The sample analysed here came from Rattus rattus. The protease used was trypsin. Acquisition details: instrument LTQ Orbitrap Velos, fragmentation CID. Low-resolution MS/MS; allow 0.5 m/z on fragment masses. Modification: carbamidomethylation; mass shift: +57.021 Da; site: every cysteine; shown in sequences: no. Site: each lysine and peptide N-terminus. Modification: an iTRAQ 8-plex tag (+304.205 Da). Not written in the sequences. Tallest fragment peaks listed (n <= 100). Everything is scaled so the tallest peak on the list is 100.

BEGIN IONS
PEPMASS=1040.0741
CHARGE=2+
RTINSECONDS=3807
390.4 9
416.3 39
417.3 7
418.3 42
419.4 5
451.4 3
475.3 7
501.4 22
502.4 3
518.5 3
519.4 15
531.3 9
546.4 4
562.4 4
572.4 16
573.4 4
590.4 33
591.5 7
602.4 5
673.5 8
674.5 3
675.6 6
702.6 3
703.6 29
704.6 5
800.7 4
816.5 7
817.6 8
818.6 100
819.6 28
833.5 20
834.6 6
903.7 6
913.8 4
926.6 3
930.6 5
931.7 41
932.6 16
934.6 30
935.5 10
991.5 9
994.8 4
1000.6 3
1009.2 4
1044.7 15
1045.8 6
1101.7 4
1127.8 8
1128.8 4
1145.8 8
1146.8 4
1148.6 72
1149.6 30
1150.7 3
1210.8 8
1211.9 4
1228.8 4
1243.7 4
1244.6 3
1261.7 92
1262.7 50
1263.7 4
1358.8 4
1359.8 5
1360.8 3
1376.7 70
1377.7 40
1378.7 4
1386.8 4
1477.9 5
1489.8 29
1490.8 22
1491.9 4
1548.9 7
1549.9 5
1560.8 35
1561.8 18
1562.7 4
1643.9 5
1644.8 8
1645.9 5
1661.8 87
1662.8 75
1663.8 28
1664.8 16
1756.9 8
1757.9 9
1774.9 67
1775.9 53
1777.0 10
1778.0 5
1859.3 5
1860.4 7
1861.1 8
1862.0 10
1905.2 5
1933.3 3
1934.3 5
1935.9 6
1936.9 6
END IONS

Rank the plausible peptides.
LTAIDILTTCAADIQR
Posterior probability: 0.99

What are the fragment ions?
- 416.3: y3
- 531.3: y4
- 602.4: y5
- 673.5: y6
- 833.5: y7
- 934.6: y8
- 1148.6: y10
- 1261.7: y11
- 1376.7: y12
- 1489.8: y13
- 1560.8: y14
- 1661.8: y15
- 418.3: b1
- 519.4: b2
- 590.4: b3
- 703.6: b4
- 818.6: b5
- 931.7: b6
- 1044.7: b7
- 1145.8: b8
- 1477.9: b11
- 1548.9: b12
- 816.5: y7-NH3
- 1243.7: y11-H2O
- 1358.8: y12-H2O
- 1643.9: y15-H2O
- 1644.8: y15-NH3
- 501.4: b2-H2O
- 572.4: b3-H2O
- 1127.8: b8-H2O
- 1228.8: b9-H2O
- 390.4: a1
- 562.4: a3
- 675.6: a4
- 903.7: a6
- 417.3: y3 isotope
- 419.4: b1 isotope
- 573.4: b3-H2O isotope
- 591.5: b3 isotope
- 674.5: y6 isotope
- 704.6: b4 isotope
- 819.6: b5 isotope
- 834.6: y7 isotope
- 932.6: b6 isotope
- 935.5: y8 isotope
- 1045.8: b7 isotope
- 1128.8: b8-H2O isotope
- 1146.8: b8 isotope
- 1149.6: y10 isotope
- 1262.7: y11 isotope
- 1377.7: y12 isotope
- 1490.8: y13 isotope
- 1549.9: b12 isotope
- 1561.8: y14 isotope
- 1662.8: y15 isotope

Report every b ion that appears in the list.
b1, b2, b3, b4, b5, b6, b7, b8, b11 and b12.

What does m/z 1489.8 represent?
m/z 1489.8 is assigned as y13, that is, the last 13 residues (IDILTTCAADIQR), charge 1+.

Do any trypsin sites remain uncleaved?
No missed sites.

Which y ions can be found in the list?
y3, y4, y5, y6, y7, y8, y10, y11, y12, y13, y14 and y15.